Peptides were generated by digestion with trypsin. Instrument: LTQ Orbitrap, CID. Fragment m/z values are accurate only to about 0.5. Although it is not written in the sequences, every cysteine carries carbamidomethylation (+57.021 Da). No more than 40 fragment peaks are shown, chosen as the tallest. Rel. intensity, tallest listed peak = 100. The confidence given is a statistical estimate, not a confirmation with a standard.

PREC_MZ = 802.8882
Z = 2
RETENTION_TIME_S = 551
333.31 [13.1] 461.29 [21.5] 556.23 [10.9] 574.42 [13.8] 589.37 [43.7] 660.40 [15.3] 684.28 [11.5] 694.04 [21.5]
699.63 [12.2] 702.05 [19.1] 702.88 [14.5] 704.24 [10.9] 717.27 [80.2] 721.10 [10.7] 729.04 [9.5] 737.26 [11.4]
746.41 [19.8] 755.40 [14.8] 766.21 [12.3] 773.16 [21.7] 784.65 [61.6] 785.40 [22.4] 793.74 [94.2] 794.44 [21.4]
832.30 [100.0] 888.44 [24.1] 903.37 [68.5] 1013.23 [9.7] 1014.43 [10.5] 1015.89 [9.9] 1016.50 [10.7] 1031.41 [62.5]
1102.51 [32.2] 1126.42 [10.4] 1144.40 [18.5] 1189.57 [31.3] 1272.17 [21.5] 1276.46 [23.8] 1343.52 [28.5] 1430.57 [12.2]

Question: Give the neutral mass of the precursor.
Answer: 1603.762 Da, the result of (m/z minus 1.00728) times 2.

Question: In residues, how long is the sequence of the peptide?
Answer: Peptide length = 16 residues.

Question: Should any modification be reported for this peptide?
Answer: No, none.

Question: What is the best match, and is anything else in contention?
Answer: ISQSSAQADGAQQASR
Chance of being right: 0.99
Could also be: none close

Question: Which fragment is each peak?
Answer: 832.30 is y8, 793.74 is parent-18(2+), 717.27 is y7, 903.37 is y9, 1031.41 is y10, 589.37 is y5, 1102.51 is y11, 1189.57 is y12, 1343.52 is b14, 888.44 is b9, 1276.46 is y13, 773.16 is b8, 461.29 is y4, 746.41 is y15(2+), 702.05 is b7, 1144.40 is b12, 660.40 is y6, 755.40 is b8-18, 574.42 is b6, 333.31 is y3, 1430.57 is b15, 684.28 is b7-18, 556.23 is b6-18, 1016.50 is b11, 1014.43 is y10-17, 1126.42 is b12-18